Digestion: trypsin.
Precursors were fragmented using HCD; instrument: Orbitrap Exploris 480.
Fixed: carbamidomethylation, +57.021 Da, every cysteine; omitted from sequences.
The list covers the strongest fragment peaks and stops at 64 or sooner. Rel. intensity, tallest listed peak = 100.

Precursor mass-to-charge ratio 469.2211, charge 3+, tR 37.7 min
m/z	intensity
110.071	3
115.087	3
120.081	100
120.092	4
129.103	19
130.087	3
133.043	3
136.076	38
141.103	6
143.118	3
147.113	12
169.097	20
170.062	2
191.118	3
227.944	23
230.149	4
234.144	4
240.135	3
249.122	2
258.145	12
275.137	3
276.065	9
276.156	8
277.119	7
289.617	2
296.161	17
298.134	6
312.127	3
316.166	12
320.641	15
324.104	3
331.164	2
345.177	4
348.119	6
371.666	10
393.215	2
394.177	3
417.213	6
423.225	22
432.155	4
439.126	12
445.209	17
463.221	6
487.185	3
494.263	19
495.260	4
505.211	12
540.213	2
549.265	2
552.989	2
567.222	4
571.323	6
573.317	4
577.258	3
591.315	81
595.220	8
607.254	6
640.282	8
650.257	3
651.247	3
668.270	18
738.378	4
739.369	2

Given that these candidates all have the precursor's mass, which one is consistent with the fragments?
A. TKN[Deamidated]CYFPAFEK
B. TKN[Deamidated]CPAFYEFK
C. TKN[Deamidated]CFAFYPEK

Answer: A
Compare the matched b and y ions: 11 for A, 5 for B and 5 for C.

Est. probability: 0.99
Ions assigned: {"imm F": 120.081, "y5": 591.315, "imm Y": 136.076, "y3": 423.225, "int. PA": 169.097, "y4": 494.263, "y1-H2O": 129.103, "b5": 668.270, "int. PAFE": 445.209, "y5++": 296.161, "int. FPA": 316.166, "y1": 147.113, "y2-H2O": 258.145, "b4": 505.211, "int. N[Deamidated]CY": 439.126, "int. N[Deamidated]C": 276.065, "y2": 276.156, "int. FE": 277.119, "int. PA-CO": 141.103, "precursor-H2O+++": 463.221, "b2": 230.149, "int. KN[Deamidated]CY": 567.222, "b3": 345.177, "y6": 738.378, "y1-NH3": 130.087, "b5-H2O": 650.257, "imm C(cam)": 133.043, "b5-NH3": 651.247, "int. CY": 324.104, "int. FE-CO": 249.122}